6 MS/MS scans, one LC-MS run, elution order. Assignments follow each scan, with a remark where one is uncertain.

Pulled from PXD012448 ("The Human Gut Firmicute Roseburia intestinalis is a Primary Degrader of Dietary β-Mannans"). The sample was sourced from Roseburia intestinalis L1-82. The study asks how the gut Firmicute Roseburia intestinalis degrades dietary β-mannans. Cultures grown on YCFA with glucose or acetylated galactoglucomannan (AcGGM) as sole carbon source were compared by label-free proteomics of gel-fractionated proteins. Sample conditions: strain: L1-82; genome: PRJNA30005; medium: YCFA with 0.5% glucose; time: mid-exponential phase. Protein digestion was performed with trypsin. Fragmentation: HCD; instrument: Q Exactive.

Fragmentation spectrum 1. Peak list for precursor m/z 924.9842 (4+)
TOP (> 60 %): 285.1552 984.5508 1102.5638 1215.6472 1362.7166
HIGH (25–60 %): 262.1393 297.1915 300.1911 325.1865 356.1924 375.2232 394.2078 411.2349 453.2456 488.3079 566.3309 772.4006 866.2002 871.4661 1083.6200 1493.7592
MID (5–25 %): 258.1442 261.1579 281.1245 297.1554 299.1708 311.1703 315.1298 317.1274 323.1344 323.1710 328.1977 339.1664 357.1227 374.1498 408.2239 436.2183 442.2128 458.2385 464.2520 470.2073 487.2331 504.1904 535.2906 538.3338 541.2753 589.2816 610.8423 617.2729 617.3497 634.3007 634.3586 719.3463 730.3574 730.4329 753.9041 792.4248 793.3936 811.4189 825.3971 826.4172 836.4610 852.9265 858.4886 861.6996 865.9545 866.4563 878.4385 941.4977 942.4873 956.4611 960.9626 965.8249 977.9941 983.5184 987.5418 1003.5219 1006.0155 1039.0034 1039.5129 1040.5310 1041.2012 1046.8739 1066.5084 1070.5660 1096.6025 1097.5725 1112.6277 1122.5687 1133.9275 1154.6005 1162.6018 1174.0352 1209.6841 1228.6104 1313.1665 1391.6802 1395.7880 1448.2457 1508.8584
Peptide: AYPGGLQIGGGVTAENAKEFLDAGASHVIVTSYVFR at M+2 (confidence 0.90)
Elemental formula: C167H256N44O51
Observed mass: 3695.908 Da (M+2 peak)
Identified fragments: 258.1442 (internal-GVT), 285.1552 (internal-IGGG), 299.1708 (internal-GLQ), 315.1298 (internal-AEN), 325.1865 (internal-PGGL), 356.1924 (internal-GGLQ), 453.2456 (internal-PGGLQ), 541.2753 (y15+++), 566.3309 (internal-PGGLQI), 610.8423 (y10++), 753.9041 (y14++), 772.4006 (y6), 811.4189 (y15++), 865.9545 (y34++++), 866.2002 (y34++++ M+1), 866.4563 (y34++++ M+2), 871.4661 (y7), 941.4977 (y17++), 965.8249 (y28+++), 984.5508 (y8), 1003.5219 (y29+++), 1006.0155 (y18++), 1070.5660 (b12), 1083.6200 (y9), 1162.6018 (y21++), 1313.1665 (y24++), 1362.7166 (y25++), 1448.2457 (y28++)

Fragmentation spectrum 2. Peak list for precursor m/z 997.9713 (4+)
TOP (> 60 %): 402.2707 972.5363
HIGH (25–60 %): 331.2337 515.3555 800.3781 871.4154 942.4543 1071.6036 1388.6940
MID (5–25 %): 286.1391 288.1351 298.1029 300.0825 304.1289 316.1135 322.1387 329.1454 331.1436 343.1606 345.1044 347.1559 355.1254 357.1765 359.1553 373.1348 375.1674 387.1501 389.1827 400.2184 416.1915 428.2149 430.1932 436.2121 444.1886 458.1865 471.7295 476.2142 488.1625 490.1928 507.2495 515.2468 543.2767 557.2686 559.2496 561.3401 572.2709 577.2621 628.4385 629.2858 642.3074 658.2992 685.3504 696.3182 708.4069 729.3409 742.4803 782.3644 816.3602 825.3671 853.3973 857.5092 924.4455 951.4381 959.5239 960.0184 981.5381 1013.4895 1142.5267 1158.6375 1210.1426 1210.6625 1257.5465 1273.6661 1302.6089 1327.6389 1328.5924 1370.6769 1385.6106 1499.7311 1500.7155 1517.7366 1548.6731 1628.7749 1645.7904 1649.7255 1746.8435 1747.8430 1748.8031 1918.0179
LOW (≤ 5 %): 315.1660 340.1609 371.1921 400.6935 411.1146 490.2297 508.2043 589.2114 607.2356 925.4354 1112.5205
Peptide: AAKEDGLDAAAEDAGYTVSTGTFTQEDDSVDDNLLAALK at M+1 (confidence 0.99)
Elemental formula: C168H263N43O69
Observed mass: 3987.856 Da (M+1 peak)
Identified fragments: 286.1391 (internal-DGL), 298.1029 (internal-AED-H2O), 304.1289 (internal-GYT-H2O), 316.1135 (internal-AED), 322.1387 (internal-GYT), 329.1454 (internal-DAAA), 331.2337 (y3), 343.1606 (internal-DNL), 345.1044 (internal-DDN), 347.1559 (internal-STGT), 355.1254 (internal-QED-H2O), 357.1765 (internal-GLDA), 359.1553 (internal-TQE), 371.1921 (internal-LDAA), 373.1348 (internal-QED), 387.1501 (internal-AAED), 400.2184 (b4), 400.6935 (b8++), 402.2707 (y4), 430.1932 (internal-KEDG), 436.2121 (b9++), 458.1865 (internal-DDNL), 471.7295 (b10++), 488.1625 (internal-QEDD), 507.2495 (b11++), 515.2468 (b5), 515.3555 (y5), 572.2709 (b6), 628.4385 (y6), 629.2858 (b13++), 685.3504 (b7), 742.4803 (y7), 782.3644 (b8-H2O), 800.3781 (b8), 816.3602 (b17-H2O++), 825.3671 (b17++), 853.3973 (b9-H2O), 857.5092 (y8), 871.4154 (b9), 924.4455 (b10-H2O), 925.4354 (b10-NH3), 942.4543 (b10), 972.5363 (y9), 1013.4895 (b11), 1071.6036 (y10), 1142.5267 (b12), 1158.6375 (y11), 1257.5465 (b13), 1273.6661 (y12), 1328.5924 (b14), 1370.6769 (y13-H2O), 1385.6106 (b15), 1388.6940 (y13), 1499.7311 (y14-H2O), 1500.7155 (y14-NH3), 1517.7366 (y14), 1548.6731 (b16), 1628.7749 (y15-NH3), 1645.7904 (y15), 1649.7255 (b17), 1746.8435 (y16), 1747.8430 (y16 M+1), 1748.8031 (b18)

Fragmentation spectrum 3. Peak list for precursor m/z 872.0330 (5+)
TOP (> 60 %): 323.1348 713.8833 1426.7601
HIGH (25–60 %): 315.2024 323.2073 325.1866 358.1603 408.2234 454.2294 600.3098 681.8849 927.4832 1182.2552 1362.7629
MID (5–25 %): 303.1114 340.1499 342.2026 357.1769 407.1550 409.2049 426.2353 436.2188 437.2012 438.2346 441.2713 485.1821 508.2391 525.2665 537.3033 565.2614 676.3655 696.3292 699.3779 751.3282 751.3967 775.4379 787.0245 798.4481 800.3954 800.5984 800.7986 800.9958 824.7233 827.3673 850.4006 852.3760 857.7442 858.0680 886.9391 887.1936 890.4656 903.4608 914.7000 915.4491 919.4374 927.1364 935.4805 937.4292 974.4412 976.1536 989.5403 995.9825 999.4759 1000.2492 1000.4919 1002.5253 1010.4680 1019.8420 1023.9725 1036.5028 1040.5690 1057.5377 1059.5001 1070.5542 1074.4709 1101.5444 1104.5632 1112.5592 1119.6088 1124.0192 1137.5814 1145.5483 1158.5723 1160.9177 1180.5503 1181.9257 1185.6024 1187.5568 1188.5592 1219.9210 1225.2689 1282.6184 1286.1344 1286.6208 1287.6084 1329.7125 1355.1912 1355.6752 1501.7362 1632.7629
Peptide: DIEPNLEAGNMLMFAHGFNIHFGC(+57.02)IVPPKDVDVTM(+15.99)IAPK at M+2 (confidence 0.60); alternatively DIEPNLEAGNMLMFAHGFN(+0.98)IHFGC(+57.02)IVPPKDVDVTM(+15.99)IAPK at M+1 (confidence 0.10); alternatively DIEPN(+0.98)LEAGNMLMFAHGFNIHFGC(+57.02)IVPPKDVDVTM(+15.99)IAPK at M+1 (confidence 0.10); alternatively DIEPNLEAGN(+0.98)MLMFAHGFNIHFGC(+57.02)IVPPKDVDVTM(+15.99)IAPK at M+1 (confidence 0.10)
Observed mass: 4355.129 Da (M+2 peak)
Identified fragments, assuming the first: 303.1114 (internal-GNM), 315.2024 (y3), 323.2073 (internal-PPK), 325.1866 (internal-PNL), 340.1499 (b3-H2O), 357.1769 (internal-NLE), 358.1603 (b3), 437.2012 (b4-H2O), 438.2346 (internal-PPKD), 454.2294 (internal-IEPN), 525.2665 (internal-PNLEA), 537.3033 (internal-PPKDV), 600.3098 (y16+++), 676.3655 (y6), 681.8849 (y13-CH4SO++), 713.8833 (y13++), 775.4379 (y7), 890.4656 (y8), 903.4608 (y24+++), 927.1364 (y25+++), 976.1536 (y26+++), 989.5403 (y9), 1019.8420 (y27+++), 1057.5377 (y28+++), 1070.5542 (y19++), 1104.5632 (y10), 1181.9257 (y32+++), 1182.2552 (y32+++ M+1), 1286.1344 (y23++), 1329.7125 (y12), 1362.7629 (y13-CH4SO), 1426.7601 (y13)

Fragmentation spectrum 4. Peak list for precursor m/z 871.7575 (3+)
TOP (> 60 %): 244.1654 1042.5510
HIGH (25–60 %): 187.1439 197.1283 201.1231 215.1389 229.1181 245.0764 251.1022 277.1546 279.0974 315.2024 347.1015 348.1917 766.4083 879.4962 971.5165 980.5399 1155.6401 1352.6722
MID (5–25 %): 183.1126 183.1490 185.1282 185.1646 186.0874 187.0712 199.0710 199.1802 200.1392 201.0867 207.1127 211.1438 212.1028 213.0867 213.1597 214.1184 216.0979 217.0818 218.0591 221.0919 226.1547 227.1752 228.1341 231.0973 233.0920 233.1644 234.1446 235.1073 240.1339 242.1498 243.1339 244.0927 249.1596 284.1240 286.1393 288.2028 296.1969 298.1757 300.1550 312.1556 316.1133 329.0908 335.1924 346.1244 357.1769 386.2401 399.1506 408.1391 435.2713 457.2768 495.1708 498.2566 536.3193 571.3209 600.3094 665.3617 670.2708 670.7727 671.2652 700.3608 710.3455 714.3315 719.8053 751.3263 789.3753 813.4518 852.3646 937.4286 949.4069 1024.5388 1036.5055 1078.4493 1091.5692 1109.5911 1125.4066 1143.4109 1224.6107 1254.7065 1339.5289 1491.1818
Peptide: YDESMTDEATITVIATGLENAAAPK at M+2 (confidence 0.99)
Elemental formula: C111H179N27O43S
Observed mass: 2612.251 Da (M+2 peak)
Identified fragments: 214.1184 (internal-AAA), 226.1547 (y2-H2O), 240.1339 (internal-AAP), 244.1654 (y2), 251.1022 (a2), 279.0974 (b2), 298.1757 (y3-NH3), 300.1550 (internal-GLE), 315.2024 (y3), 316.1133 (internal-DEA), 346.1244 (internal-TDE), 357.1769 (internal-LEN), 386.2401 (y4), 408.1391 (b3), 457.2768 (y5), 495.1708 (b4), 571.3209 (y6), 700.3608 (y7), 813.4518 (y8), 971.5165 (y10), 1024.5388 (y11-H2O), 1042.5510 (y11), 1125.4066 (b10-H2O), 1143.4109 (b10), 1155.6401 (y12), 1254.7065 (y13), 1339.5289 (b12-H2O)

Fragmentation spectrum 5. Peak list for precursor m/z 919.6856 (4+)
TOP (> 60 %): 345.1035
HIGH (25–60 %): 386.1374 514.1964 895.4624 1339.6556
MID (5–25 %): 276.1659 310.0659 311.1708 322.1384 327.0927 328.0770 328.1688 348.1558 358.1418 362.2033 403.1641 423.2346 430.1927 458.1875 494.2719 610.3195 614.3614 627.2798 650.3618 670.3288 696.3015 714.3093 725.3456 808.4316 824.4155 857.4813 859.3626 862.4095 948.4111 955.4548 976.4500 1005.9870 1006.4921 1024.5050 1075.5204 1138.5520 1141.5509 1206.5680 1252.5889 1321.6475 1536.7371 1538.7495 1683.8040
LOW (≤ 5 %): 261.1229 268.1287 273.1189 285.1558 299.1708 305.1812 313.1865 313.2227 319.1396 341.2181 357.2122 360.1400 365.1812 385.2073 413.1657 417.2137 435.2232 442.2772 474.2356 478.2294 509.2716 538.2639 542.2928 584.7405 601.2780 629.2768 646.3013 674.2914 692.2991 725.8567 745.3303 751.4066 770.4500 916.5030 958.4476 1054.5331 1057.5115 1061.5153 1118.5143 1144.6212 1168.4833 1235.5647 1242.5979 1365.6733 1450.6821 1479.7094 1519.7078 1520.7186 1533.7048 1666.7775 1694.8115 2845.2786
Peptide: DNDIPYSWGTAVNVMPMVFGNLNNESGTGVAFTR at M+2 (confidence 0.70); alternatively DNDIPYSWGTAVN(+0.98)VMPMVFGNLNNESGTGVAFTR at M+1 (confidence 0.25)
Observed mass: 3674.713 Da (M+2 peak)
Identified fragments, assuming the first: 276.1659 (y2), 285.1558 (internal-AVN), 313.1865 (internal-VNV), 319.1396 (internal-FGN), 327.0927 (b3-H2O), 328.0770 (b3-NH3), 328.1688 (internal-VMP), 345.1035 (b3), 348.1558 (internal-PYS), 360.1400 (internal-MPM), 423.2346 (y3), 430.1927 (a4), 458.1875 (b4), 494.2719 (y4), 646.3013 (internal-PMVFGN), 650.3618 (y6), 692.2991 (internal-PYSWGT), 751.4066 (y7), 808.4316 (y8), 895.4624 (y9), 1005.9870 (y19++), 1006.4921 (y10-H2O), 1024.5050 (y10), 1138.5520 (y11), 1235.5647 (y12-NH3), 1252.5889 (y12), 1365.6733 (y13), 1479.7094 (y14), 1519.7078 (y15-NH3), 1520.7186 (y15-NH3 M+1), 1536.7371 (y15), 1666.7775 (y16-NH3), 1683.8040 (y16)

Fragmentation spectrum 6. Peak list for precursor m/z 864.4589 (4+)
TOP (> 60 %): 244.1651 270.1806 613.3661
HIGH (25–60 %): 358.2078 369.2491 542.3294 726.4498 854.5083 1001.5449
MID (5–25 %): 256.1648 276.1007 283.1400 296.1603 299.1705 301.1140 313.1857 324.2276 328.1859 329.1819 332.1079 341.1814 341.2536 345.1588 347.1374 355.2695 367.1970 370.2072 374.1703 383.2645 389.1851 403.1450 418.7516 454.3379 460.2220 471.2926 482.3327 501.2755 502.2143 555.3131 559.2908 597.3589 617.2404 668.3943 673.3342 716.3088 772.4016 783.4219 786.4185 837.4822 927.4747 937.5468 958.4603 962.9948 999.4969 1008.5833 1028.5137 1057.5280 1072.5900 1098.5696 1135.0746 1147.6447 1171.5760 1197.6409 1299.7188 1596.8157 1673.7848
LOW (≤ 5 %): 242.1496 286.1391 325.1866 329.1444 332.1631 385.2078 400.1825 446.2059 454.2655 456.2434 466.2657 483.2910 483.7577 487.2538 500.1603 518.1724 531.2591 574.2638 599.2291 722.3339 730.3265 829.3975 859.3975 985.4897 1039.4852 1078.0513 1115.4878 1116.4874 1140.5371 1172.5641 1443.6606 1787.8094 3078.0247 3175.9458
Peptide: IGVIVDADTDVVNDAVKEAMVNIAM(+15.99)QIAALNPK at M+1 (confidence 0.99)
Elemental formula: C149H253N39O50S2
Observed mass: 3453.806 Da (M+1 peak)
Identified fragments: 242.1496 (internal-QI), 244.1651 (y2), 256.1648 (internal-IAA), 270.1806 (b3), 276.1007 (internal-M(+15.99)Q), 286.1391 (internal-VDA), 299.1705 (internal-NIA), 301.1140 (internal-NDA), 313.1857 (internal-VVN), 325.1866 (internal-LNP), 328.1859 (internal-IVD), 329.1444 (internal-VND), 329.1819 (internal-KEA), 332.1079 (internal-DTD), 332.1631 (internal-IAM(+15.99)), 341.1814 (y3-NH3), 345.1588 (internal-MVN), 347.1374 (internal-AM(+15.99)Q), 355.2695 (a4), 358.2078 (y3), 369.2491 (internal-GVIV), 370.2072 (internal-AALN), 383.2645 (b4), 389.1851 (internal-M(+15.99)QI), 400.1825 (internal-VNDA), 403.1450 (internal-DADT), 446.2059 (internal-NIAM(+15.99)), 454.2655 (y4-NH3), 454.3379 (a5), 460.2220 (internal-KEAM), 471.2926 (y4), 482.3327 (b5), 501.2755 (y9++), 542.3294 (y5), 597.3589 (b6), 613.3661 (y6), 668.3943 (b7), 726.4498 (y7), 783.4219 (b8), 837.4822 (y8-NH3), 854.5083 (y8), 927.4747 (b18++), 937.5468 (y9-CH4SO), 962.9948 (b19++), 999.4969 (b10), 1001.5449 (y9), 1008.5833 (y10-CH4SO), 1028.5137 (b20++), 1072.5900 (y10), 1078.0513 (b21++), 1098.5696 (b11), 1135.0746 (b22++), 1197.6409 (b12), 1299.7188 (y12), 1596.8157 (b16)